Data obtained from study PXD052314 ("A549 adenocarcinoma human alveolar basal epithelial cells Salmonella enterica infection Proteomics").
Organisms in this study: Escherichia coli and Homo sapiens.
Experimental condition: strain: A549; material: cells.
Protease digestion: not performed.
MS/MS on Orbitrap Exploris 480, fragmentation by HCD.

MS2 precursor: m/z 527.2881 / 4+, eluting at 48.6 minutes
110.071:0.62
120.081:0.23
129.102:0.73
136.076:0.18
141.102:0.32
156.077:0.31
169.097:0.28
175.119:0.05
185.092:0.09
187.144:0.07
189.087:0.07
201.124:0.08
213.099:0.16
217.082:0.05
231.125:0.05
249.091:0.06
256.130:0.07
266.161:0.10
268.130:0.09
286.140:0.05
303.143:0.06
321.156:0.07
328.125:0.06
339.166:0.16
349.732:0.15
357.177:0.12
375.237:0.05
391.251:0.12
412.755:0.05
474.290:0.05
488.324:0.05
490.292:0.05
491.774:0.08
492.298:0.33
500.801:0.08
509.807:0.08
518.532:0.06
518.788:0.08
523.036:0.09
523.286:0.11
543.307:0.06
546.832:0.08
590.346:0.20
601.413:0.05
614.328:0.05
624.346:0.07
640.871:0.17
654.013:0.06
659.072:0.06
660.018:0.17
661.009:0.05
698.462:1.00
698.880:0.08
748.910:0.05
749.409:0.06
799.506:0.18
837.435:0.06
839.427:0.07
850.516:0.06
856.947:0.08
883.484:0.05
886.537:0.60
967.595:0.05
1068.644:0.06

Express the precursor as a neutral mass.
2105.123 Da, the result of (m/z minus 1.00728) times 4.

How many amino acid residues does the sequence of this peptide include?
Number of residues: 19.

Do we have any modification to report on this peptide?
No, none.

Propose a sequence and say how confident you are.
  KHKSETDTSLIRGLVLDHG [very strong]

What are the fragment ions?
110.071,immonium H
213.099,y2
266.161,b2
328.125,y3
490.292,y9(2+)
523.036,parent-NH3(4+)
523.286,parent-NH3(4+) isotope
546.832,y10(2+)
590.346,y11(2+)
614.328,y17(3+)
640.871,y12(2+)
660.018,y18(3+)
698.880,b12(2+)
748.910,y14(2+)
749.409,y14(2+) isotope
856.947,y16(2+)
Looks chimeric with: APSTPLLTVR, 2+, precursor 527.82. Ions: b2 169.097, y1 175.119, b3 256.130, b4 357.177, y3 375.237, y6 698.462, y7 799.506, y8 886.537